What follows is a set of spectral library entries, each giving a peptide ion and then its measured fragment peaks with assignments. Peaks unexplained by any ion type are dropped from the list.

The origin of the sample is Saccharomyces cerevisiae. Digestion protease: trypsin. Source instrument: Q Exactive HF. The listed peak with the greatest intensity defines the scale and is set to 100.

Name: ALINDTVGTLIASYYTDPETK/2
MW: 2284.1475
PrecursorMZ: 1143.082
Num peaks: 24
157.133 12 a2
185.128 22 b2
213.087 4 internal-DP
227.102 14 internal-PE
230.150 7 y2-H2O
248.160 38 y2
254.150 13 internal-GTL-H2O
272.160 4 internal-GTL
298.211 4 b3
313.115 23 internal-NDT-H2O
328.151 7 internal-PET
331.124 4 internal-NDT
342.129 3 internal-DPE
343.161 14 internal-IND
359.191 7 y3-H2O
377.202 4 y3
456.244 12 y4-H2O
474.255 100 y4
589.282 15 y5
853.393 12 y7
1016.458 4 y8
1103.497 11 y9
1174.525 15 y10
1558.761 4 y14
Certainty: confident, 99%

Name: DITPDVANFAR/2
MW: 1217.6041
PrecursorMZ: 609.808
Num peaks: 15
86.097 100 Imm-L/I
120.081 54 Imm-F
143.118 6 internal-VA-CO
171.113 7 internal-VA
175.119 22 y1
201.123 76 a2
213.087 24 internal-PD
229.118 19 b2
312.154 5 b3-H2O
490.239 3 y4-NH3
507.268 8 y4
578.303 18 y5
677.373 29 y6
792.401 18 y7
889.452 21 y8
Certainty: confident, 99%

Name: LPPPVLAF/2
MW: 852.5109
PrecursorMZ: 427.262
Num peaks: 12
70.066 36 Imm-P
86.097 54 Imm-L/I
120.081 100 Imm-F
166.086 99 y1
183.149 17 a2
195.113 16 internal-PP
211.145 6 b2
237.123 14 y2
294.182 21 internal-PPV
391.234 16 internal-PPPV
407.266 18 internal-PPVL
504.316 30 b5
Certainty: fairly confident, 95%